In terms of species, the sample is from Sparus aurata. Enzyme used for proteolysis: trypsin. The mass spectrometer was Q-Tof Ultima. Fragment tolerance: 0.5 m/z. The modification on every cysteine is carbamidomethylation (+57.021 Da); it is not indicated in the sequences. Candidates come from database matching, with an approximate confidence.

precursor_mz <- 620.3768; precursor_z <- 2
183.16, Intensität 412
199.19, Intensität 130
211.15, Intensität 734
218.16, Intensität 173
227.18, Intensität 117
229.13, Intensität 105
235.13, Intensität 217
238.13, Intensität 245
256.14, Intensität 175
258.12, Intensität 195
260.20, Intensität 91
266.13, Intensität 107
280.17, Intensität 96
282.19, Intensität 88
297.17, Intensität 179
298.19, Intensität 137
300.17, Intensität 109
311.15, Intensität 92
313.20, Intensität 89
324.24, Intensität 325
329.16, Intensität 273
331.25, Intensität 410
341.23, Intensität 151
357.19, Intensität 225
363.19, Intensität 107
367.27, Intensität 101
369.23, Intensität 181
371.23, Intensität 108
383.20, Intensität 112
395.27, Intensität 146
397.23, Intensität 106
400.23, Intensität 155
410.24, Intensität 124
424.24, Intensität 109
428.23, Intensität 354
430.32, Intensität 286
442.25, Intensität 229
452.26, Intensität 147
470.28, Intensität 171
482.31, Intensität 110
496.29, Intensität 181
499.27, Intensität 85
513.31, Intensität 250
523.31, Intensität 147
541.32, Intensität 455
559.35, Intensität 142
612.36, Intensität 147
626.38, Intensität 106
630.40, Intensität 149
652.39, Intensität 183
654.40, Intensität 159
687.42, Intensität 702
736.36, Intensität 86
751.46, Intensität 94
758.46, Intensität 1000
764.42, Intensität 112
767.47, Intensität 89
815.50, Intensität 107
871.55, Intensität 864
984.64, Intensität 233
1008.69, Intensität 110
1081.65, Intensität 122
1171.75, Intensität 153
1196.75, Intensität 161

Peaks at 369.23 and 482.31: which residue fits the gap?
Observed difference: 113.08. Matching residue: leucine or isoleucine (L/I). Residue mass: 113.08.

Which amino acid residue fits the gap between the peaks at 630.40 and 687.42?
The difference is 57.02, which corresponds to glycine (G), residue mass 57.02.

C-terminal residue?
Lysine, written K.

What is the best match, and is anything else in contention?
ASPLLAGAEVLAK, firm

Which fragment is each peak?
218.16 [y_2]; 238.13 [b_3-H2O]; 256.14 [b_3]; 313.20 [y_3-H2O]; 331.25 [y_3]; 341.23 [a_4]; 369.23 [b_4]; 430.32 [y_4]; 482.31 [b_5]; 541.32 [y_11²⁺ or y_5-H2O]; 559.35 [y_5]; 630.40 [y_6]; 687.42 [y_7]; 758.46 [y_8]; 871.55 [y_9]; 984.64 [y_10]; 1081.65 [y_11]

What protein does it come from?
Neutral cholesterol ester hydrolase 1 (nceh1a, A0A671WPV2), residues 331 to 343.

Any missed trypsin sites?
No missed cleavages.

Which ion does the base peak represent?
The peak at m/z 758.46 is assigned to y_8, which represents the last 8 residues (AGAEVLAK), charge 1+.